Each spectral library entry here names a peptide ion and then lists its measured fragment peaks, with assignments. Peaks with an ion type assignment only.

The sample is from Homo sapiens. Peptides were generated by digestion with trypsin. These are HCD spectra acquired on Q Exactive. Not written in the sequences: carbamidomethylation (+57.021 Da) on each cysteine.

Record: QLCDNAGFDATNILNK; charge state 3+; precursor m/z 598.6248
214.155;44 = a2+,
224.140;30 = b2-H2O+,
242.150;38 = b2+,
244.129;39 = y2-NH3+,
261.156;100 = y2+,
287.135;29 = int(ATN),
320.125;43 = int(GFD),
329.182;49 = int(TNI),
374.240;81 = y3+,
385.155;37 = b3-NH3+,
390.108;37 = int(CDN),
601.375;37 = y5+,
613.240;38 = b5-H2O+,
631.258;84 = b5+,
702.417;86 = y6+,
741.303;52 = b7-H2O+,
742.289;36 = b7-NH3+,
759.304;31 = b7+,
773.449;70 = y7+,
888.481;82 = y8+
Chance of being right: 99%

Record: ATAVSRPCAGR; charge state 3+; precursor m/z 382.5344
226.118;7 = b3-H2O+,
232.141;5 = y2+,
280.634;9 = y5++,
350.172;7 = y6-NH3++,
402.200;46 = y7++,
451.737;48 = y8++,
463.204;5 = y4+,
487.255;100 = y9++,
537.780;18 = y10++,
560.263;50 = y5+,
699.342;7 = y6-NH3+,
786.371;41 = y7-NH3+
Chance of being right: 99%